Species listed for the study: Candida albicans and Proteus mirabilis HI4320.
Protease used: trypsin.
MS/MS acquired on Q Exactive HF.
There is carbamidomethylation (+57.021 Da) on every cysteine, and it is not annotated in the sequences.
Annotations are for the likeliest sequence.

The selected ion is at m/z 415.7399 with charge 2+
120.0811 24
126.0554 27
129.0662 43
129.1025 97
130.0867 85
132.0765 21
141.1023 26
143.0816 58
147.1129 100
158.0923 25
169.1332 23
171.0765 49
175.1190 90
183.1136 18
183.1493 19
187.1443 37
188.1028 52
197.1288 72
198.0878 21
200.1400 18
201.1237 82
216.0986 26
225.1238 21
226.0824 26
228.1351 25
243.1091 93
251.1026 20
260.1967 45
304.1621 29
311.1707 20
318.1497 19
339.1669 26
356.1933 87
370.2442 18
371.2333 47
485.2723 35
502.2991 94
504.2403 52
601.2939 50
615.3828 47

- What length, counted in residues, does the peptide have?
  7 amino acid residues.

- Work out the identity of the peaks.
  129.1025 is y1-H2O, 130.0867 is y1-NH3, 147.1129 is y1, 188.1028 is a2, 198.0878 is b2-H2O, 216.0986 is b2, 260.1967 is y2, 311.1707 is b3-H2O, 356.1933 is internal LNQ, 370.2442 is y3-H2O, 371.2333 is y3-NH3, 485.2723 is y4-NH3, 502.2991 is y4, 615.3828 is y5

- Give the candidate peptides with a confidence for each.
  NTLNQIK
Conf.: 0.95
Lower-ranked matches: none

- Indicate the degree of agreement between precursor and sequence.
  From the calculated m/z, 415.7402, an error of -0.6 ppm follows.

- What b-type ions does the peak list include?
  b2.

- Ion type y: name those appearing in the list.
  y1, y2, y4 and y5.